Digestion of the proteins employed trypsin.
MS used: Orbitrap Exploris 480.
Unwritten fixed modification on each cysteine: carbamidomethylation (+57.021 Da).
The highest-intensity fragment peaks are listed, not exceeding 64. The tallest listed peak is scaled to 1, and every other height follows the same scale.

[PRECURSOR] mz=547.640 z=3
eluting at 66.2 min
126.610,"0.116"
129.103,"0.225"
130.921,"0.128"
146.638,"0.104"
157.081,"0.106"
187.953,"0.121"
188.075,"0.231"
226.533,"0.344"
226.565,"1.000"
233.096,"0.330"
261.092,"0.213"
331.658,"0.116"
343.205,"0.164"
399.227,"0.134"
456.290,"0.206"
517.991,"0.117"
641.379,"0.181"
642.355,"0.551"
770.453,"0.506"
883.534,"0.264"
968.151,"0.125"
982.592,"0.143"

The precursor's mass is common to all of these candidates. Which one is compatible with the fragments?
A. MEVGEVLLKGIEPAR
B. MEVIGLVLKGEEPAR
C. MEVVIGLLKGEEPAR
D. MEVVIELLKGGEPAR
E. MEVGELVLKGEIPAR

Select E (MEVGELVLKGEIPAR). The b and y ions that match come to 6 for A, 3 for B, 3 for C, 3 for D and 8 for E.

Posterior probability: 99%
Peaks accounted for:
233.10	a2
261.09	b2
343.21	y3
456.29	y4
641.38	y12++
642.36	y6
770.45	y7
883.53	y8
982.59	y9